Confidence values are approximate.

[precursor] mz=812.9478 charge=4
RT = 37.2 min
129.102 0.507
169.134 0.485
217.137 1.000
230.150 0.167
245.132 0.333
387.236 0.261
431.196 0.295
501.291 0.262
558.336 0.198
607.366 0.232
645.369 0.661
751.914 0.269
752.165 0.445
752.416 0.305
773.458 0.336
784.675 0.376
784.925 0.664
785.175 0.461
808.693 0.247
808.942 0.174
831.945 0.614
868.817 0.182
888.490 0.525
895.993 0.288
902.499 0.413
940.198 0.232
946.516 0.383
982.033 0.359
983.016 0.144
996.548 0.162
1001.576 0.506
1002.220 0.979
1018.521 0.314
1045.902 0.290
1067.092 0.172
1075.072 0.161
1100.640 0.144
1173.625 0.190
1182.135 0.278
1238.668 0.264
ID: IMGEITKITEGIATKGNYDLVLDKSAQALR, 99%
PTMs: none
Monoisotopic mass: 3247.7486 Da
Precursor mass error: +4.1 ppm
Bonds covered: 18 of 29
Species: Akkermansia muciniphila
Precursor neutral mass: 3247.762 Da
Matched peaks:
129.102 0.507 (none)
169.134 0.485 (none)
217.137 1.000 (a2)
230.150 0.167 (int(TK))
245.132 0.333 (b2)
387.236 0.261 (y7^2+)
431.196 0.295 (b4)
501.291 0.262 (y9^2+)
558.336 0.198 (y5)
607.366 0.232 (y11^2+)
645.369 0.661 (y6)
751.914 0.269 (y28^4+)
752.165 0.445 (y28^4+ 13C)
752.416 0.305 (y28^4+ 13C2)
773.458 0.336 (y7)
784.675 0.376 (y29^4+)
784.925 0.664 (y29^4+ 13C)
785.175 0.461 (y29^4+ 13C2)
808.693 0.247 (precursor-NH3^4+)
808.942 0.174 (precursor-NH3^4+ 13C)
831.945 0.614 (y15^2+)
868.817 0.182 (none)
888.490 0.525 (y8)
895.993 0.288 (y16^2+)
902.499 0.413 (y25^3+)
940.198 0.232 (y26^3+)
946.516 0.383 (y17^2+)
982.033 0.359 (y18^2+)
983.016 0.144 (none)
996.548 0.162 (none)
1001.576 0.506 (y9)
1002.220 0.979 (y28^3+)
1018.521 0.314 (b19^2+)
1045.902 0.290 (y29^3+)
1067.092 0.172 (y20^2+)
1075.072 0.161 (b20^2+)
1100.640 0.144 (y10)
1173.625 0.190 (b11)
1182.135 0.278 (y22^2+)
1238.668 0.264 (b23^2+)

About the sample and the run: The sample analysed here came from Akkermansia muciniphila ATCC BAA-835. Sample conditions: strain: MucT (ATCC BAA-835); material: cells; medium: basal medium; treatment: vehicle control; time: 21 h. The proteins were cleaved with trypsin. The measurements used Orbitrap Exploris 480 as the mass spectrometer and HCD for fragmentation.